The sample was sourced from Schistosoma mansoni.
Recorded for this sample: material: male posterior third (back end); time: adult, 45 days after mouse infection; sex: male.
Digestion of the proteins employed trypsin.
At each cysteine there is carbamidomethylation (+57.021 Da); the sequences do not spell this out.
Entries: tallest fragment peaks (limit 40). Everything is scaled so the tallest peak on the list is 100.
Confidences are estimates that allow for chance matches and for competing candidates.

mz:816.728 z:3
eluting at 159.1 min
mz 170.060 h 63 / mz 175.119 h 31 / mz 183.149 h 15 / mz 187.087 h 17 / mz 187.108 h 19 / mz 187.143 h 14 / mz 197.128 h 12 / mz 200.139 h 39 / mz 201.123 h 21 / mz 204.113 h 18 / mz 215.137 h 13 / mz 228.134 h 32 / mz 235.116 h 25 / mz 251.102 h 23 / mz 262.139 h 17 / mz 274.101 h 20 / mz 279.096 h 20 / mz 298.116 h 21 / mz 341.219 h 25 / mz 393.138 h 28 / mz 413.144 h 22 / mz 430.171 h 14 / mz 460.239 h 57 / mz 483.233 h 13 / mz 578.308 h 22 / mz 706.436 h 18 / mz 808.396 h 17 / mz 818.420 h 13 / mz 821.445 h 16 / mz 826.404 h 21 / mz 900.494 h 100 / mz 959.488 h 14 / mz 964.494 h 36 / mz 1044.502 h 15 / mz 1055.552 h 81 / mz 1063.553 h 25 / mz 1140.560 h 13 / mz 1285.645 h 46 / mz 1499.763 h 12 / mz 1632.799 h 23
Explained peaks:
262.139,y2
460.239,y4
821.445,y7
1055.552,y9
1285.645,y11
1499.763,y13
430.171,b3
298.116,b2-NH3
413.144,b3-NH3
274.101,int. SAD
483.233,int. PHFT
Peptide: WQDVSADFTITEPHFTLPTDK
Posterior probability: 90%
PTMs: none
Formula: C112H162N26O36
Calculated monoisotopic mass: 2447.1645 Da
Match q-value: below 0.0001
Precursor neutral mass: 2447.162 Da